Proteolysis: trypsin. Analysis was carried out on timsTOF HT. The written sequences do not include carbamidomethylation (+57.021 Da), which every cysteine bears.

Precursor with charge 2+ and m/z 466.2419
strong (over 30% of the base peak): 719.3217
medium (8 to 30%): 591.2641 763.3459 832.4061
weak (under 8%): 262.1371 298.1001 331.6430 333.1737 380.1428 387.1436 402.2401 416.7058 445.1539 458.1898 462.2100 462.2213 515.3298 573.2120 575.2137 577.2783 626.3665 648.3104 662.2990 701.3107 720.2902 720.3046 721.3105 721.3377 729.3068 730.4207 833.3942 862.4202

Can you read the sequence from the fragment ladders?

Converting the precursor at m/z 466.2419 (2+) to neutral mass gives 930.469 Da.

y series, read from the C-terminus, starting from water plus a proton (19.018):
y2 262.1371: +243.1193 = perhaps D + K, or G + W, or R + S (order unknown)
y3 333.1737: +71.0366 = A
y4 462.2213: +129.0476 = E
y5 591.2641: +129.0428 = E
y6 662.2990: +71.0349 = A
y7 719.3217: +57.0227 = G
y8 832.4061: +113.0844 = L/I
Gap from the last y ion to MH+: 99.07 = V

Reading, N- to C-terminus: VLGAEEA<gap 243.1193> (unresolved stretches are given as masses). L is written for L/I.

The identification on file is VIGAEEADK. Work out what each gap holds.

DK weighs 243.122, for the gap of 243.1193.
The peptide's calculated mass is 930.466 Da.

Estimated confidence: 99%
Ions assigned: 262.1371 y2; 333.1737 y3; 462.2213 y4; 591.2641 y5; 662.2990 y6; 719.3217 y7; 832.4061 y8; 416.7058 y8^2+; 701.3107 y7-H2O; 445.1539 EEAD internal